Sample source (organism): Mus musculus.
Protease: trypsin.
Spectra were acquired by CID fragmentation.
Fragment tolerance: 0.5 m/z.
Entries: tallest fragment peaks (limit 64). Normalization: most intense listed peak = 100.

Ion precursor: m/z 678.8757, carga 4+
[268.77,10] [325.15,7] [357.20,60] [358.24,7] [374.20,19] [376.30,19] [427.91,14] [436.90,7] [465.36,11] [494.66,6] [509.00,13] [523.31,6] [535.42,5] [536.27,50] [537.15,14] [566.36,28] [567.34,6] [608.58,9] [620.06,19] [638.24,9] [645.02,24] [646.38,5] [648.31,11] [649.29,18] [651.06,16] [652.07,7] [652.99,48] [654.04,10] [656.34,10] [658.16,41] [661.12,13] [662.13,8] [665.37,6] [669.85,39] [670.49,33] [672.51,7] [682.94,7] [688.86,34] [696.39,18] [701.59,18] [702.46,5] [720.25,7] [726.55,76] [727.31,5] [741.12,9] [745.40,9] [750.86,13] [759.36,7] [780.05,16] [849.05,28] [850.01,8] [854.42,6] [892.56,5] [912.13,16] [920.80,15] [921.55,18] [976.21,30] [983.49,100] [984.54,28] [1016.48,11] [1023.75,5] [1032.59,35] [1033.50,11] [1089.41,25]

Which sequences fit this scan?
(+229.16)-ELLSSLGSPVVLC(+57.02)HNDLLC(+57.02)K(+229.16) [0.99]

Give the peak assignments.
268.77 [y2++], 325.15 [y3++], 376.30 [y1+], 536.27 [y2+], 537.15 [y2+ M+1], 566.36 [y12+++], 645.02 [y8++], 649.29 [y3+], 656.34 [b11++], 672.51 [b4+], 701.59 [y9++], 745.40 [y4-NH3+], 750.86 [y10++], 759.36 [b5+], 849.05 [y12++], 854.42 [b6-H2O+], 892.56 [y13++], 912.13 [y14-H2O++], 920.80 [y14++], 976.21 [b16++], 1016.48 [b8+], 1023.75 [b17-H2O++], 1032.59 [b17++], 1089.41 [b18++]

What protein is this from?
Ethanolamine kinase 1 (Etnk1, Q9D4V0), residues 206 to 225.